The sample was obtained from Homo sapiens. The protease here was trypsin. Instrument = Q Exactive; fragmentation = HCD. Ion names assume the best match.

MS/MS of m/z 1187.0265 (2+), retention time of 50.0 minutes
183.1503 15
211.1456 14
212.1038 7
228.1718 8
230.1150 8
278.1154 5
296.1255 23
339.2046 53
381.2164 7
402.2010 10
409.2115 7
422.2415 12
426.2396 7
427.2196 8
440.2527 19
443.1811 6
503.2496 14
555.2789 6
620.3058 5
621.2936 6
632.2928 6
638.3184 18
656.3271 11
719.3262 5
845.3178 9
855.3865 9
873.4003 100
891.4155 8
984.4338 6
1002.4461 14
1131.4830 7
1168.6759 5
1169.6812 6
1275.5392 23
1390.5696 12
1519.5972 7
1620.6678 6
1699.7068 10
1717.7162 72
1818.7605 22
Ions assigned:
ion	m/z
int(PL-CO)	183.1503
int(PL)	211.1456
int(QT-H2O)	212.1038
int(QT)	230.1150
b3-H2O	296.1255
int(PLQ)	339.2046
y4	402.2010
b4-H2O	409.2115
int(SPLQ)	426.2396
b4	427.2196
int(PLQT)	440.2527
int(PTED)	443.1811
y5	503.2496
b5	555.2789
y6	632.2928
b6-H2O	638.3184
b6	656.3271
y7	719.3262
y9-H2O	855.3865
y9	873.4003
y10-H2O	984.4338
y10	1002.4461
y11	1131.4830
y13	1275.5392
y14	1390.5696
y15	1519.5972
y16	1620.6678
y17-H2O	1699.7068
y17	1717.7162
y18	1818.7605
Proposed peptides: {"ESPLQTPTEDGSEEPGSETSD[-18.0106]AK": "65%", "ESPLQTPTEDGSEEPGSETS[-18.0106]DAK": "20%"}
Observed mass: 2372.038 Da